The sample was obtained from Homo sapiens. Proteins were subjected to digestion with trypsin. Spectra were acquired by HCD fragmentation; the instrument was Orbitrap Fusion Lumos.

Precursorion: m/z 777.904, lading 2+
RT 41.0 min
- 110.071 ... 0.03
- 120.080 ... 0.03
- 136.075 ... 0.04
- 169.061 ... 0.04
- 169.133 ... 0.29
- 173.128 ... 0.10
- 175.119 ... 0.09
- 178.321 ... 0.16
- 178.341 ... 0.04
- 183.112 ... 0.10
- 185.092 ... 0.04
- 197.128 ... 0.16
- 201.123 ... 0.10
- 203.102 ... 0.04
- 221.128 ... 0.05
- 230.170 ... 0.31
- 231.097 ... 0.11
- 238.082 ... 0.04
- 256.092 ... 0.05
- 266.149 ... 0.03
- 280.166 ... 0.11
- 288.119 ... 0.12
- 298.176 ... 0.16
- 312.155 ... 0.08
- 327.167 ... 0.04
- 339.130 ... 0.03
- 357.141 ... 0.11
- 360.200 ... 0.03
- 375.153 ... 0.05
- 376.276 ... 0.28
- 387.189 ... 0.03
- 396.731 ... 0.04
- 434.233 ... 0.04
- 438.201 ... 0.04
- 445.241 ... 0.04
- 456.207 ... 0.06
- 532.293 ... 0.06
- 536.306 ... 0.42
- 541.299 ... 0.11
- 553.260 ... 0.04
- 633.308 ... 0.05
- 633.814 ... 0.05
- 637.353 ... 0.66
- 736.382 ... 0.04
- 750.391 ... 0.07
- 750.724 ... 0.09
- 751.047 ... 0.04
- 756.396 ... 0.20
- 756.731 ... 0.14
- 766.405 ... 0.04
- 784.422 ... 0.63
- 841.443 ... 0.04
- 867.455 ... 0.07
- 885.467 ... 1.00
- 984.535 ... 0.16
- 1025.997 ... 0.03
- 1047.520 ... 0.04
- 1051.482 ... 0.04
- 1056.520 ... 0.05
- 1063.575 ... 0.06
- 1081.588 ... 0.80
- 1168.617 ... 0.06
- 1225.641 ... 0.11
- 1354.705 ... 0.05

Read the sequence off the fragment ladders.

The uncharged mass of the precursor at m/z 777.904 (2+) is 1553.793 Da.

y series | from C-terminus | start H2O + H+ (19.018):
y1 376.276: +357.258 = K(+229.16)
y2 536.306: +160.030 = C(+57.02)
y3 637.353: +101.047 = T
y4 784.422: +147.069 = F
y5 885.467: +101.045 = T
y6 984.535: +99.068 = V
y7 1081.588: +97.053 = P
y8 1168.617: +87.029 = S
y9 1225.641: +57.024 = G
Beyond the last y ion, up to the whole peptide (MH+): 329.16 = an unresolved gap

b ladder as read from the N-terminus, with a proton (1.007) as the base:
b2 201.123: +200.116 = a gap that could be L/I + S, or T + V
b(n) 387.189: +186.066 = a gap that could be W, or A + D, or E + G

Joining the ladders at b 201.123 and y 1225.641: 129.04 = E

Combined: <gap 200.116>EGSPVTFTC(+57.02)K(+229.16). These steps give only the mass of each gap.

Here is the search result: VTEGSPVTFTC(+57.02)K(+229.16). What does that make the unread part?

Gap 200.116 -> VT (200.116)
The whole peptide comes to 1553.796 Da, against 1553.793 measured.

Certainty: near certain
Peak identities: 120.080 is Imm-F; 169.133 is int. PV-CO; 173.128 is a_2; 183.112 is b_2-H2O; 185.092 is int. SP; 197.128 is int. PV; 201.123 is b_2; 203.102 is int. TE-CO; 230.170 is cleaved tag; 231.097 is int. TE; 280.166 is int. PVT-H2O; 288.119 is int. TEG; 298.176 is int. PVT; 312.155 is b_3-H2O; 375.153 is int. TEGS; 376.276 is y_1; 387.189 is b_4; 445.241 is int. PVTF; 456.207 is b_5-H2O; 532.293 is y_7-H2O^2; 536.306 is y_2; 541.299 is y_7^2; 553.260 is b_6-H2O; 637.353 is y_3; 766.405 is y_4-H2O; 784.422 is y_4; 867.455 is y_5-H2O; 885.467 is y_5; 984.535 is y_6; 1063.575 is y_7-H2O; 1081.588 is y_7; 1168.617 is y_8; 1225.641 is y_9